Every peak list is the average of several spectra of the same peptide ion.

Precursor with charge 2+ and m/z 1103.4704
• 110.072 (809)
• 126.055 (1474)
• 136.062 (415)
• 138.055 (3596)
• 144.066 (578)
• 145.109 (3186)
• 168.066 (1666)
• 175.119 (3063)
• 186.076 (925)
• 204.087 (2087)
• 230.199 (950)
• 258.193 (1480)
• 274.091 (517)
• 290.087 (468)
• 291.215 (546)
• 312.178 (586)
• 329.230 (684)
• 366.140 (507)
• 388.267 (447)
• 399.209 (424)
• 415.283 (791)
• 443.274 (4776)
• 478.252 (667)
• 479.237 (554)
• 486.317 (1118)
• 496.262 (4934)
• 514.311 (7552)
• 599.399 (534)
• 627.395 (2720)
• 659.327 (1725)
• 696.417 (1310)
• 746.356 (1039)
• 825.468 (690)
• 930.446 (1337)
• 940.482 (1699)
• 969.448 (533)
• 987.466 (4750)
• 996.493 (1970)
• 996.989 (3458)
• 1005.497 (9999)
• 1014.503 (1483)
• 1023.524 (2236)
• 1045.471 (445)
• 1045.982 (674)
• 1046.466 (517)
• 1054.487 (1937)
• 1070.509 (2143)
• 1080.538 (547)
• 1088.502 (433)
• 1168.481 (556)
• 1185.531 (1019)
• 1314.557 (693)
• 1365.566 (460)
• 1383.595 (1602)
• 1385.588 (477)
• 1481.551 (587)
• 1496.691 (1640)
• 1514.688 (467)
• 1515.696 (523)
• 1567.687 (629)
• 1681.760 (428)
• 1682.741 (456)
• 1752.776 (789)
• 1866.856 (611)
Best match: [iTRAQ4plex]-LANALS[Phospho]EDT[Phospho]GPSSYPSHR (strong) / [iTRAQ4plex]-LANALS[Phospho]EDTGPS[Phospho]SYPSHR (very weak)
Same sequence; the site is what is uncertain.
Theoretical neutral mass: 2204.9262 Da; Explained intensity: 54%; Backbone bonds with an ion: 14 of 17; Source protein: Chemerin-like receptor 1 (Cmklr1, P97468)
Annotation (first sequence):
• 110.072 (809) Imm-H
• 126.055 (1474) unassigned
• 136.062 (415) unassigned
• 138.055 (3596) unassigned
• 144.066 (578) unassigned
• 145.109 (3186) tag ion
• 168.066 (1666) unassigned
• 175.119 (3063) y1
• 186.076 (925) unassigned
• 204.087 (2087) unassigned
• 230.199 (950) a1
• 258.193 (1480) b1
• 274.091 (517) unassigned
• 290.087 (468) unassigned
• 291.215 (546) unassigned
• 312.178 (586) y2
• 329.230 (684) b2
• 366.140 (507) unassigned
• 388.267 (447) unassigned
• 399.209 (424) y3
• 415.283 (791) a3
• 443.274 (4776) b3
• 478.252 (667) y4-H2O
• 479.237 (554) y4-NH3
• 486.317 (1118) a4
• 496.262 (4934) y4
• 514.311 (7552) b4
• 599.399 (534) a5
• 627.395 (2720) b5
• 659.327 (1725) y5
• 696.417 (1310) b6-H3PO4
• 746.356 (1039) y6
• 825.468 (690) unassigned
• 930.446 (1337) y8
• 940.482 (1699) b8-H3PO4
• 969.448 (533) y9-H2O
• 987.466 (4750) y9
• 996.493 (1970) unassigned
• 996.989 (3458) unassigned
• 1005.497 (9999) unassigned
• 1014.503 (1483) unassigned
• 1023.524 (2236) unassigned
• 1045.471 (445) unassigned
• 1045.982 (674) unassigned
• 1046.466 (517) unassigned
• 1054.487 (1937) precursor-H3PO4++
• 1070.509 (2143) y10-H3PO4
• 1080.538 (547) unassigned
• 1088.502 (433) unassigned
• 1168.481 (556) y10
• 1185.531 (1019) y11-H3PO4
• 1314.557 (693) unassigned
• 1365.566 (460) unassigned
• 1383.595 (1602) unassigned
• 1385.588 (477) unassigned
• 1481.551 (587) unassigned
• 1496.691 (1640) unassigned
• 1514.688 (467) unassigned
• 1515.696 (523) unassigned
• 1567.687 (629) unassigned
• 1681.760 (428) unassigned
• 1682.741 (456) unassigned
• 1752.776 (789) unassigned
• 1866.856 (611) unassigned

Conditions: Sampled organism(s): Mus musculus. The spectra were recorded with HCD fragmentation.